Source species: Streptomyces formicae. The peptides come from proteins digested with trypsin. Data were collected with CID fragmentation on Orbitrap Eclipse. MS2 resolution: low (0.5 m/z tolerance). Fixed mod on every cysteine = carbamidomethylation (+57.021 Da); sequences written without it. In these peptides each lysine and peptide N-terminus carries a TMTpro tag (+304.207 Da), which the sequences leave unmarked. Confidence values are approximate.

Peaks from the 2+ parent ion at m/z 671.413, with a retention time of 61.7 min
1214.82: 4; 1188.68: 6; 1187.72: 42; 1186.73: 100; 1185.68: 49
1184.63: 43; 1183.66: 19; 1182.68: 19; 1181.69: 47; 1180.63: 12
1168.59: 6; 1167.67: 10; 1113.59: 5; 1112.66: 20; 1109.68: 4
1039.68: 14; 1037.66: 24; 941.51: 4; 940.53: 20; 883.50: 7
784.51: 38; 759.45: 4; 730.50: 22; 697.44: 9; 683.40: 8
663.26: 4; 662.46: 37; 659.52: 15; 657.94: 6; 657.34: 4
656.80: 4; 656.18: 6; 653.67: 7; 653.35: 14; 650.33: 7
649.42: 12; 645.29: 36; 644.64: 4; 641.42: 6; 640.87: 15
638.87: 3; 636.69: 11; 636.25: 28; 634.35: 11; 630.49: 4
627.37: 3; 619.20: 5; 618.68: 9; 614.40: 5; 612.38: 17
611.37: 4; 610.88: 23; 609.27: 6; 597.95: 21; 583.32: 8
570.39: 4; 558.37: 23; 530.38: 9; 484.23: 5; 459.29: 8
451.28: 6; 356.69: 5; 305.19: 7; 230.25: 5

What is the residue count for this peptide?
The peptide has 11 residues.

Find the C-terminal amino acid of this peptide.
The residue is arginine (R).

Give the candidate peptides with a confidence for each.
  PGVTAPIVGAR - very high, 99%

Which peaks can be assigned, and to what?
459.29 (b2), 530.38 (a3), 558.37 (b3), 612.38 (y6), 641.42 (b4-H2O), 659.52 (b4), 662.46 (parent-H2O²⁺), 683.40 (y7), 730.50 (b5), 784.51 (y8), 883.50 (y9), 940.53 (y10), 941.51 (y10 iso1), 1039.68 (b8), 1167.67 (b10), 1168.59 (b10 iso1)

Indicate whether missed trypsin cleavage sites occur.
No, none.

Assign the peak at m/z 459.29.
The m/z 459.29 peak is b2, meaning the first 2 residues (PG), charge 1+.

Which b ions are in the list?
b2, b3, b4, b5, b8 and b10.

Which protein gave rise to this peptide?
L-fuco-beta-pyranose dehydrogenase (KY5_6304c, A0A291QIB2), residues 271 to 281 (other genes whose proteins hold it: 1).